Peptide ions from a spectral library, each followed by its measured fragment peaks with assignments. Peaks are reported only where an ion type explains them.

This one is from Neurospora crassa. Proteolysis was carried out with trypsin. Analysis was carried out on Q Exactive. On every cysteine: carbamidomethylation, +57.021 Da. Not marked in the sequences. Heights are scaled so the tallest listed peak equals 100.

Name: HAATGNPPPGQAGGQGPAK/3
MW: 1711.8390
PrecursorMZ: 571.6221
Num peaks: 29
101.071 4 imm. Q
110.071 31 imm. H
129.102 23 y1-18
130.086 4 y1-17
147.112 9 y1
169.096 3 PA internal
181.109 3 a2
200.103 2 QA internal
209.104 25 b2
226.117 3 GPA internal
280.140 3 b3
283.139 3 PGQ internal
315.202 3 y3
355.198 3 y4-17
372.224 5 y4
420.200 4 b5-18
438.207 9 b5
484.247 4 y11^2
524.257 3 y12-17^2
532.777 33 y12^2
534.238 4 b6-18
535.224 5 b6-17
552.252 100 b6
581.301 5 y13^2
614.328 16 y7
685.358 10 y8
870.433 12 y10
967.494 41 y11
1064.530 5 y12
Confidence: 99%

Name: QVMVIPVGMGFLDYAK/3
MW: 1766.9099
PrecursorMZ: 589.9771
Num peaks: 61
101.071 10 a1
104.053 70 imm. M
120.081 100 imm. F
129.102 30 y1-18
130.086 20 y1-17
136.076 45 imm. Y
147.113 31 y1
161.074 17 GM-28 internal
169.133 42 PV-28 internal
177.102 18 GF-28 internal
183.149 5 IP-28 internal
185.165 7 VI-28 internal
189.070 13 GM internal
197.128 18 PV internal
200.139 27 a2
201.123 8 y2-17
203.121 14 VM-28 internal
205.097 16 GF internal
207.113 7 YA-28 internal
210.123 12 b2-18
211.107 4 b2-17
211.144 4 IP internal
213.160 4 VI internal
218.150 25 y2
228.134 30 b2
229.118 7 LD internal
231.116 22 VM internal
233.165 18 FL-28 internal
235.107 8 YA internal
246.091 8 GMG internal
251.103 8 DY-28 internal
254.149 24 PVG internal
261.159 11 FL internal
279.097 7 DY internal
318.182 6 GFL internal
330.184 14 VMV internal
341.165 17 b3-18
342.147 18 b3-17
344.199 5 MVI internal
350.134 6 DYA internal
359.174 39 b3
376.187 10 FLD internal
381.213 43 y3
392.180 7 LDY internal
430.246 11 a4
433.209 13 GFLD internal
440.232 37 b4-18
441.216 28 b4-17
458.242 61 b4
496.240 32 y4
543.333 10 a5
553.320 28 b5-18
571.327 54 b5
609.325 27 y5
668.375 5 b6
756.391 14 y6
813.413 55 y7
824.466 5 b8
944.451 8 y8
1001.475 38 y9
1100.535 5 y10
Confidence: 99%

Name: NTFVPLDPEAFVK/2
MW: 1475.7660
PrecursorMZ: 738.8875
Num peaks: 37
102.055 5 imm. E
120.081 100 imm. F
129.102 10 y1-18
130.086 3 y1-17
147.113 7 y1
183.149 7 PL-28 internal
188.103 14 a2
198.087 14 b2-18
199.071 3 b2-17
199.108 2 PE-28 internal
201.123 8 LD-28 internal
211.144 3 PL internal
216.098 41 b2
221.128 4 TF-28 internal
227.103 8 PE internal
229.119 7 LD internal
229.154 21 y2-17
246.181 3 y2
249.123 3 TF internal
298.139 17 PEA internal
326.171 18 PLD internal
335.171 6 a3
345.155 25 b3-18
346.135 2 b3-17
363.165 29 b3
393.248 4 y3
413.165 4 DPEA internal
445.206 14 b4-17
464.287 9 y4
508.272 3 y9^2
544.277 9 PEAFV internal
552.267 4 PLDPE internal
623.302 8 PLDPEA internal
690.382 43 y6
770.372 12 b7-17
805.410 7 y7
1015.543 28 y9
Confidence: 99%